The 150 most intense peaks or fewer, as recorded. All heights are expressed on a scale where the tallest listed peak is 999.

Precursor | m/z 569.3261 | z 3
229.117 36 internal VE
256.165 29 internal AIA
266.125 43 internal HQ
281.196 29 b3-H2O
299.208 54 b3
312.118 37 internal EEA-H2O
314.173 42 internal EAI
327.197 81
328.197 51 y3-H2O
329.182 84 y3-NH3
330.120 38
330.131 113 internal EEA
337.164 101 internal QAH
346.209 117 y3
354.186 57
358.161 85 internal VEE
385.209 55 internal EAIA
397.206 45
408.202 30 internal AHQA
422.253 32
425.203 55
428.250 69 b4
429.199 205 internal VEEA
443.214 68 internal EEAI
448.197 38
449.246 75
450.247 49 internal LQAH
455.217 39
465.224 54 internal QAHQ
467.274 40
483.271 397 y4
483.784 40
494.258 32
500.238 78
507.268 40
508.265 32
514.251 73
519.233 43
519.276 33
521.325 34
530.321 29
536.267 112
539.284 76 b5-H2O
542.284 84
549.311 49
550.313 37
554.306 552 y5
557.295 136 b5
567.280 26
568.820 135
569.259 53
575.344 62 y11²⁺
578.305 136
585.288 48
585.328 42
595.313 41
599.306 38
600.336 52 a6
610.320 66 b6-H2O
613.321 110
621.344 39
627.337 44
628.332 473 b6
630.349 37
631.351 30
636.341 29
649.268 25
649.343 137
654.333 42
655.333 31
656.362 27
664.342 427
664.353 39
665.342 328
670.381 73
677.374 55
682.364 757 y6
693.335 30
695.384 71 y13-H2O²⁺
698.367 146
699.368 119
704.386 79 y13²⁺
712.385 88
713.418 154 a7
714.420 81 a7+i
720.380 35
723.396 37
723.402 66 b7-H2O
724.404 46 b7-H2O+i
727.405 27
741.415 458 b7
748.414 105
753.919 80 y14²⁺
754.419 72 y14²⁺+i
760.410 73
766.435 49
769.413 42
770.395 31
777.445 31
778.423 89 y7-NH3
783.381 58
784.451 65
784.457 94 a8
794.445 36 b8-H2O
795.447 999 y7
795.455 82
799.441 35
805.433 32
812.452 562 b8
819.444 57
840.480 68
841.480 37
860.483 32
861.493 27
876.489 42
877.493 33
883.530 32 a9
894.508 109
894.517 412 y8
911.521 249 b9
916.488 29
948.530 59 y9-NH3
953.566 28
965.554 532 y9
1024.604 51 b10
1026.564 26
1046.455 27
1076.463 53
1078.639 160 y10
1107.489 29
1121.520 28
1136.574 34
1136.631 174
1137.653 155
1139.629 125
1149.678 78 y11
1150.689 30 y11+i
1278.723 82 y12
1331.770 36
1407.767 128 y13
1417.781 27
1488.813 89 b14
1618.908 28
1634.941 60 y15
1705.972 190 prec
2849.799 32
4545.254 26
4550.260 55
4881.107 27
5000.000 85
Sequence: AKVEEAIAVLQAHQAK
Estimated probability: 0.99
PTMs: none
Molecular formula: C75H128N22O23
Calculated monoisotopic mass: 1704.9523 Da
Mass error: +2.5 ppm
Explained intensity: 61%
Bonds covered: 14 of 15
Precursor neutral mass: 1704.956 Da

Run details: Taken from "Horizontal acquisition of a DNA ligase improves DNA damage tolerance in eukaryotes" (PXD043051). Sample origin: Adineta vaga. Sample details: material: whole animal soluble protein extract. Protease: trypsin. Instrument of acquisition: timsTOF Pro.